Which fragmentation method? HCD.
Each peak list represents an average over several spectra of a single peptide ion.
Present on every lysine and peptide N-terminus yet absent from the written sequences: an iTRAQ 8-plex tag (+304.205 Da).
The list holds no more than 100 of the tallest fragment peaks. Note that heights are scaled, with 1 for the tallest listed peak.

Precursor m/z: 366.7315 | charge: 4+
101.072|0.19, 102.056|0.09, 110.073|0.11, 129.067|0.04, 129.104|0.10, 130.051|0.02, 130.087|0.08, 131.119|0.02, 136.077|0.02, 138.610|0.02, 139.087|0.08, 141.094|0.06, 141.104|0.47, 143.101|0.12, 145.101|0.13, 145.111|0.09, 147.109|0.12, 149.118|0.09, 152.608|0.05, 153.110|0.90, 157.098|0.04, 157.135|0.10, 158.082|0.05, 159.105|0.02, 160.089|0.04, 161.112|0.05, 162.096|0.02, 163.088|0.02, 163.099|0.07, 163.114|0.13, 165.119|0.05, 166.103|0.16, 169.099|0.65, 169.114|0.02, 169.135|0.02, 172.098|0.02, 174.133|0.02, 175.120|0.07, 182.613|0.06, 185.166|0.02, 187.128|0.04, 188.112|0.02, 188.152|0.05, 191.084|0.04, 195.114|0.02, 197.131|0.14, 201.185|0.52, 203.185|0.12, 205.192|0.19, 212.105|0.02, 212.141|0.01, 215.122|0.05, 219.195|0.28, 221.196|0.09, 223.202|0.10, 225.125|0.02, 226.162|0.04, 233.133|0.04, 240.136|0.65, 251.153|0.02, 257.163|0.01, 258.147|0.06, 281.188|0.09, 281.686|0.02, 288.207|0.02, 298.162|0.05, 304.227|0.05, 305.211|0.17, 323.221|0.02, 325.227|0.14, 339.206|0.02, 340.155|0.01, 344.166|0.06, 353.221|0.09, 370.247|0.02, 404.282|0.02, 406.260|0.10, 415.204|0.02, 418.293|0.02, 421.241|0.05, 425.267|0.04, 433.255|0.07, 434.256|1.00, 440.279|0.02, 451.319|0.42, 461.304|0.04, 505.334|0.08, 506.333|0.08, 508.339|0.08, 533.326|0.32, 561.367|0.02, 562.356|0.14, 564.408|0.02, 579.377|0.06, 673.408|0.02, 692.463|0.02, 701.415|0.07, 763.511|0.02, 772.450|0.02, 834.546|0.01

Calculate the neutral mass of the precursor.
Computed: 1462.897 Da. Method: (m/z − 1.00728) × 4.

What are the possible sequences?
{"EVPAAIQK": "99%"}

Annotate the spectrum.
101.07 = immonium Q, 102.06 = immonium E, 226.16 = y1^2, 240.14 = internal PAA, 305.21 = intact tag, 339.21 = internal VPAA, 353.22 = internal PAAI, 406.26 = a1, 434.26 = b1, 451.32 = y1, 505.33 = a2, 533.33 = b2, 561.37 = y2-H2O, 562.36 = y2-NH3, 579.38 = y2, 692.46 = y3, 701.42 = b4, 763.51 = y4, 772.45 = b5, 834.55 = y5